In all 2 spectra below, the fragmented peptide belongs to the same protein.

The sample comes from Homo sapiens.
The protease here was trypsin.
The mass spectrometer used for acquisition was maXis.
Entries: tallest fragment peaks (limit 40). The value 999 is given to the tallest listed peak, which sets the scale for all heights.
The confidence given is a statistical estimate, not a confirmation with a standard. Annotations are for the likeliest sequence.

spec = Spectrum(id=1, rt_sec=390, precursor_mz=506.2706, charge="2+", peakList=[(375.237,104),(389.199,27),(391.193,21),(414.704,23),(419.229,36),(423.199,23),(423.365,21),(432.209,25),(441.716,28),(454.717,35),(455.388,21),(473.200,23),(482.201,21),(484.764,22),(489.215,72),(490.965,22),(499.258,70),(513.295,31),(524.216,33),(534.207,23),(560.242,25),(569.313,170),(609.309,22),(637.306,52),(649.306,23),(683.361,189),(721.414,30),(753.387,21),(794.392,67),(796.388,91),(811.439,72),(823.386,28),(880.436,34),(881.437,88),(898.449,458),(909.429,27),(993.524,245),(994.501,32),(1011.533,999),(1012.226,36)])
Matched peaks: 375.237 = y3 +ISR, 569.313 = y4 +H(cam), 683.361 = y5 +N, 898.449 = y7 +SQ, 637.306 = b5, 794.392 = y6-NH3, 880.436 = y7-H2O, 881.437 = y7-NH3, 609.309 = a5, 1011.533 = precursor
Call: LSQNH(cam)ISR 90%

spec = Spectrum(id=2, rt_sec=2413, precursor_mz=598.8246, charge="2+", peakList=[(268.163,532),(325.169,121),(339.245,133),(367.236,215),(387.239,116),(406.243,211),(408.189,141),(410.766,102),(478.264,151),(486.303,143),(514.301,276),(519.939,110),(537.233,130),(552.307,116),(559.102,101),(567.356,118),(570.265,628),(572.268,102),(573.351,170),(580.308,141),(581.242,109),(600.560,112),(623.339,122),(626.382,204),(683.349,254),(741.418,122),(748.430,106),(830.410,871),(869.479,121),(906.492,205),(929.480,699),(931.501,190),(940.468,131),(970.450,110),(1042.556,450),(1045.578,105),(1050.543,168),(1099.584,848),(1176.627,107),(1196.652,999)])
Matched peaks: 570.265 = y4, 683.349 = y5 +L, 830.410 = y6 +F, 929.480 = y7 +V, 1042.556 = y8 +L, 1099.584 = y9 +G, 268.163 = b3 +PGL, 367.236 = b4 +V, 514.301 = b5 +F, 1050.543 = b9
Call: PGLVFLYMEK 99%

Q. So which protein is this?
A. Prolargin (PRELP, P51888).

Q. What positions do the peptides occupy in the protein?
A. PGLVFLYMEK (150-159), LSQNHISR (178-185).

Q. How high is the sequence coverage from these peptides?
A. Sequence coverage is 5% (18 of 382 residues).